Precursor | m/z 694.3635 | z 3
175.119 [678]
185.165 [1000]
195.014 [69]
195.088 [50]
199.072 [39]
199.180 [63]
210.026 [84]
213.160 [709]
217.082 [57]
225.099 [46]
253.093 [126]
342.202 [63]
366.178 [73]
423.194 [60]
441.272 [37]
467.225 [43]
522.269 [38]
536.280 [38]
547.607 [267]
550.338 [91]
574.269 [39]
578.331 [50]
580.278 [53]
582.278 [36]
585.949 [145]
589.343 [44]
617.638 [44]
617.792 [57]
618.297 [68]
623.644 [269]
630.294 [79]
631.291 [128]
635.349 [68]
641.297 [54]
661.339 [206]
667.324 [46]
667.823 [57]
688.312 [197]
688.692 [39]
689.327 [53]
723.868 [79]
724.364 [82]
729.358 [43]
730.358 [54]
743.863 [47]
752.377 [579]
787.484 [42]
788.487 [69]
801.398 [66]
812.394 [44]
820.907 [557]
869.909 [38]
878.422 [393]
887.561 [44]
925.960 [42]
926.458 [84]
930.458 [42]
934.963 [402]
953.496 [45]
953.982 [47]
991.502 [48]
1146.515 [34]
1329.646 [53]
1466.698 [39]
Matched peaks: 175.119: y(1), 688.312: y(5), 617.792: y(10)^2, 667.324: y(11)^2, 723.868: y(12)^2, 752.377: y(13)^2, 820.907: y(14)^2, 878.422: y(15)^2, 585.949: y(15)^3, 934.963: y(16)^2, 623.644: y(16)^3, 991.502: y(17)^2, 661.339: y(17)^3, 213.160: b(2), 441.272: b(4), 578.331: b(5), 635.349: b(6), 953.982: b(17)^2, 1146.515: y(9)-NH3, 743.863: y(13)-NH3^2, 812.394: y(14)-NH3^2, 869.909: y(15)-NH3^2, 925.960: y(16)-H2O^2, 926.458: y(16)-NH3^2, 185.165: a(2), 550.338: a(5), 688.692: p-NH3^3, 195.088: internal HG, 225.099: internal DH-CO, 253.093: internal DH, 342.202: internal LLD, 366.178: internal LDH, 618.297: y(10)^2 iso1, 667.823: y(11)^2 iso1, 724.364: y(12)^2 iso1
Possible identities:
  VLLDHGLVAGFRDFHNDR (confidence 0.99)
Molecular formula: C93H141N29O26 | Error: +4.0 ppm | Share of listed intensity explained: 79% | Bond coverage: 10 of 17 | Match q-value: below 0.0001 | Taxon: Leishmania tarentolae | Stretches of unproven order: A9-D13, F14-D17

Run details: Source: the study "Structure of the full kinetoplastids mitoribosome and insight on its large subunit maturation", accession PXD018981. The study covers Leishmania tarentolae and Trypanosoma cruzi cruzi. Enzyme: trypsin. Analysis was carried out on Q Exactive.